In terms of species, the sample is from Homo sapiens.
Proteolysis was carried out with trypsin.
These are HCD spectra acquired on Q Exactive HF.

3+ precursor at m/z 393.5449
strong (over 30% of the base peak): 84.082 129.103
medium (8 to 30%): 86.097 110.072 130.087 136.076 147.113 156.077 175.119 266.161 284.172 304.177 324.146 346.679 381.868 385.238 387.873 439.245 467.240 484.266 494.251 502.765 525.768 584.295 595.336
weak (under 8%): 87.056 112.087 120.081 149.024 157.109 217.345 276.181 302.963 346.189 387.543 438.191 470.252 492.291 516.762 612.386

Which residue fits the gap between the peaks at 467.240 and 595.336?
The interval measures 128.096 and matches lysine (K), residue mass 128.095.

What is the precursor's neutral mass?
1177.613 Da; that is (m/z − 1.00728) times 3.

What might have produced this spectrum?
RFYKNWHK (99%)

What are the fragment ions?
[(129.103, "y1-H2O"), (84.082, "immonium K-NH3"), (110.072, "immonium H"), (439.245, "a3"), (467.240, "b3"), (136.076, "immonium Y"), (130.087, "y1-NH3"), (304.177, "b2"), (147.113, "y1"), (387.873, "p-NH3 3+"), (284.172, "y2"), (595.336, "b4"), (266.161, "y2-H2O"), (346.679, "b5-NH3 2+"), (584.295, "y4"), (516.762, "b7 2+"), (387.543, "p-H2O 3+"), (87.056, "immonium N"), (120.081, "immonium F"), (276.181, "a2"), (112.087, "immonium R-NH3"), (470.252, "y3"), (438.191, "NWH internal"), (346.189, "b5-H2O 2+")]

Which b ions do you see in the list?
b2, b3, b4 and b7.

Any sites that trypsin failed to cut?
2 found, after R1 and K4.

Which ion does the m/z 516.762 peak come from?
You are looking at b7 2+ at m/z 516.762, which corresponds to the first 7 residues (RFYKNWH), charge 2+.